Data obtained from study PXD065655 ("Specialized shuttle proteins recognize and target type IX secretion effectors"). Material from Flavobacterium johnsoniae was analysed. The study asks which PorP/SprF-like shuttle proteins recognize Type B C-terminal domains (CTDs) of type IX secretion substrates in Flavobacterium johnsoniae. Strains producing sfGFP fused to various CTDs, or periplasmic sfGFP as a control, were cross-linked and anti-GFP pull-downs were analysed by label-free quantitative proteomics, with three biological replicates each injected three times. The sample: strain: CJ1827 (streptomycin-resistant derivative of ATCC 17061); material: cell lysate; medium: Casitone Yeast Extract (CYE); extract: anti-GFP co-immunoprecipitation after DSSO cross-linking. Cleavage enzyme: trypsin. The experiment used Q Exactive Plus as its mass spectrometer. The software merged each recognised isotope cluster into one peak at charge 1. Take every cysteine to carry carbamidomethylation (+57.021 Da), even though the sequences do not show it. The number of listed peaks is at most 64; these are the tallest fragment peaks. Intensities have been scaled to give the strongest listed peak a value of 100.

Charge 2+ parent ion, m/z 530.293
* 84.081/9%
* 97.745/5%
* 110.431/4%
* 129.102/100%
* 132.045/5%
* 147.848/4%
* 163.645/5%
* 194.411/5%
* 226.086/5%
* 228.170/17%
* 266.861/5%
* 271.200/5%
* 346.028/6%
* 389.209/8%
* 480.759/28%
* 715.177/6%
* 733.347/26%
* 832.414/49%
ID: VKVTNEANGK - 0.90
Modifications: none | Elemental formula: C44H78N14O16 | Monoisotopic mass: 1058.5720 Da | Intensity explained: 81% | Cleavages seen: 4 of 9 | From protein: Probable endolytic peptidoglycan transglycosylase RlpA (rlpA, A0A1M6P305) | Residues: 108-117
Peaks accounted for:
  129.102 y1-H2O
  832.414 y8
  480.759 y9^2
  733.347 y7
  228.170 b2
  84.081 imm(K-NH3)
  389.209 y4